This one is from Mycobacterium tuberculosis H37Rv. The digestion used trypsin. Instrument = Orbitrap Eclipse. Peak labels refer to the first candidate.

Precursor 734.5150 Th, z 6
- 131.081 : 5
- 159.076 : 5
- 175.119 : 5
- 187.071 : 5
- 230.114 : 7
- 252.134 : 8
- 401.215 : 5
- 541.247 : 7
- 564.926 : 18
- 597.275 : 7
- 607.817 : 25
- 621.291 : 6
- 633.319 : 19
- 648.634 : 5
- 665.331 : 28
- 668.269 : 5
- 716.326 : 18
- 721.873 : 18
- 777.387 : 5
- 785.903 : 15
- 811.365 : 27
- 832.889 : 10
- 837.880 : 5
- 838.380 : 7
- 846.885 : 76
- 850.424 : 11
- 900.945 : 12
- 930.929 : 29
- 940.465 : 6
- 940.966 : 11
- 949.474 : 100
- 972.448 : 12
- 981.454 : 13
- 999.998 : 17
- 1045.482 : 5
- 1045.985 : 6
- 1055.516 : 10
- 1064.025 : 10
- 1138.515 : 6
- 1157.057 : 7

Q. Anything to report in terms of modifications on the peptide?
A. Negative.

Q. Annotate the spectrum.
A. 175.119 y1, 401.215 y3, 607.817 y10(2+), 665.331 y11(2+), 721.873 y12(2+), 785.903 y13(2+), 850.424 y14(2+), 900.945 y15(2+), 949.474 y16(2+), 633.319 y16(3+), 999.998 y17(2+), 1064.025 y18(2+), 1157.057 y20(2+), 159.076 b2, 668.269 b6, 811.365 b15(2+), 541.247 b15(3+), 846.885 b16(2+), 564.926 b16(3+), 597.275 b17(3+), 930.929 b18(2+), 981.454 b19(2+), 1045.482 b20(2+), 716.326 b21(3+), 1138.515 b22(2+), 777.387 y13-NH3(2+), 940.465 y16-H2O(2+), 940.966 y16-NH3(2+), 1055.516 y18-NH3(2+), 837.880 b16-H2O(2+), 972.448 b19-H2O(2+), 131.081 a2, 187.071 internal-GE, 230.114 internal-TQ, 838.380 b16-H2O(2+) M+1, 1045.985 b20(2+) M+1

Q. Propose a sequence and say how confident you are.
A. SAQEHDKGDRPPSSEAPATQGEQTPTEQIDSQSQQVRPER (0.99)

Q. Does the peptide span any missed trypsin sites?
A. Yes, 1: after K7.

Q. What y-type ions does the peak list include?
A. y1, y3, y10, y11, y12, y13, y14, y15, y16, y17, y18 and y20.

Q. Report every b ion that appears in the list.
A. b2, b6, b15, b16, b17, b18, b19, b20, b21 and b22.